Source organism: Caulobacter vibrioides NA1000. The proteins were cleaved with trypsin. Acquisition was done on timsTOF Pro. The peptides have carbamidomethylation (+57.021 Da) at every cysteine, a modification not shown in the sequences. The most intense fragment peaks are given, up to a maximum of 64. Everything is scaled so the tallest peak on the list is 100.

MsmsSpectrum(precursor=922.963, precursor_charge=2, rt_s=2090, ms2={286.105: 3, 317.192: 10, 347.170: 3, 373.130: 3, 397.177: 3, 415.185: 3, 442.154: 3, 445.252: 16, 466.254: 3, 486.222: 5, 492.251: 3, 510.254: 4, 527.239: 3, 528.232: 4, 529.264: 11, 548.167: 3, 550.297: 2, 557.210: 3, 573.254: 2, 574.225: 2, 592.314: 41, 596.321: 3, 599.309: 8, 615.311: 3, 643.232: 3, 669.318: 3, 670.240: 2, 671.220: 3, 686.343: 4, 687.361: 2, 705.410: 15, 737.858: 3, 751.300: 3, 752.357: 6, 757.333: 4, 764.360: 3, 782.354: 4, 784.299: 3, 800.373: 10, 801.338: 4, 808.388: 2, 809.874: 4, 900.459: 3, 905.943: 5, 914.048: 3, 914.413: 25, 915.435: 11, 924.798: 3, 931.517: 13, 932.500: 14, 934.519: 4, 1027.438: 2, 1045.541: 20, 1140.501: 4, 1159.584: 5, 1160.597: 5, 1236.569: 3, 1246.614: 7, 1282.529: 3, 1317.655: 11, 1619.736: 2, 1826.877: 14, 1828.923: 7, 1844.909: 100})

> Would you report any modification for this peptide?
The answer is no.

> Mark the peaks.
y3 317.192
y4 445.252
y5 592.314
y6 705.410
y8 931.517
y8 2+ 466.254
y9 1045.541
y10 1159.584
y11 1246.614
y12 1317.655
y14 2+ 752.357
y15 2+ 809.874
b6 599.309
b7 686.343
b8 800.373
b9 914.413
b11 1140.501
y11-NH3 2+ 615.311
b5-H2O 510.254
b8-H2O 782.354
b12-NH3 1236.569
prec 1844.909
int. FQA 347.170
int. IDAD 415.185
y10 iso1 1160.597

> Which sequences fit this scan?
IIDADASNNPEIFQAAR (very high)

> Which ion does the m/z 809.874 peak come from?
m/z: 809.874 | Ion: y15 2+ | Description: the last 15 residues (DADASNNPEIFQAAR), charge 2+